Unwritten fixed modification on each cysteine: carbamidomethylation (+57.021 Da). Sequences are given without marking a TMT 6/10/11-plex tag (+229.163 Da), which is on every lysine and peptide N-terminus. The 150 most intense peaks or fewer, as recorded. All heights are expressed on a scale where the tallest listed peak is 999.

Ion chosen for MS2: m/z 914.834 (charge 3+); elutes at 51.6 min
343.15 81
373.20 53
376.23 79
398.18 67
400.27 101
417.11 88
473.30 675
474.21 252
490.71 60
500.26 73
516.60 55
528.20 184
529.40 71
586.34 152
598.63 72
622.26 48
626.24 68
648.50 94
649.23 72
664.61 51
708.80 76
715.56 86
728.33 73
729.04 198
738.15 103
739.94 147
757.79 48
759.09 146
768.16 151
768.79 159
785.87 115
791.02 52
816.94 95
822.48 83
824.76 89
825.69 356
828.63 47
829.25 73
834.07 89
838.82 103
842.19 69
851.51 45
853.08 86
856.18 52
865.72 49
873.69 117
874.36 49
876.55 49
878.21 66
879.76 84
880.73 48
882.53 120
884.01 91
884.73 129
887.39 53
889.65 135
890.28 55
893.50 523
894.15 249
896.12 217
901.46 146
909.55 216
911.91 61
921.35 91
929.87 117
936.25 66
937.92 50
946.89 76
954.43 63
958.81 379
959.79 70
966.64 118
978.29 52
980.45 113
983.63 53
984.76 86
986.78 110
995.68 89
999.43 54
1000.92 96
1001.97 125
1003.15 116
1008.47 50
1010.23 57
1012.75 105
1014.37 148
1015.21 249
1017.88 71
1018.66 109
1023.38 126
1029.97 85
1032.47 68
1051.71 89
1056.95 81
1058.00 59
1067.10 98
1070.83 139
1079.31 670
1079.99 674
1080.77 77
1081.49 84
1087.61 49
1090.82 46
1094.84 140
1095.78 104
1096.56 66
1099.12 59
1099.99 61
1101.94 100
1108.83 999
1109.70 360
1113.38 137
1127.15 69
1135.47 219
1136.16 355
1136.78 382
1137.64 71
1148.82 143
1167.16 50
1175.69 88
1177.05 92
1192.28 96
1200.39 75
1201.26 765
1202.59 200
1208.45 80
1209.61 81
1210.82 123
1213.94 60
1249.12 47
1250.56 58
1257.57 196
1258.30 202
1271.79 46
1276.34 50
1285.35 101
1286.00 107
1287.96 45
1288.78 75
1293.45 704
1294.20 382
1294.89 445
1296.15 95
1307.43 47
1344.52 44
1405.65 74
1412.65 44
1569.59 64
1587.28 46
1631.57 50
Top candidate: LGQPLLNENPQLSEGWEIPK + a sodium ion in place of a proton (+21.982 Da) (site open) [0.90]
Protein match: Zinc finger CCHC domain-containing protein 8 (ZCCHC8, Q6NZY4)
Peak annotations:
b1 343.15
y1 376.23
b2 400.27
y2 473.30
y2 iso1 474.21
b3 528.20
b3 iso1 529.40
y3 586.34
y4 715.56
y11^2+ 768.16
b6 851.51
y13^2+ 889.65
y5 901.46
y6 958.81
y6 iso1 959.79
b17^2+ 1079.31
b8 1094.84
b8 iso1 1095.78

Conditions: Sample source (organism): Homo sapiens. Experimental condition: material: cell line lysate. Proteins were digested with trypsin. Fragmentation was carried out by CID, with Orbitrap Fusion as the instrument. Low-resolution MS/MS; allow 0.5 m/z on fragment masses.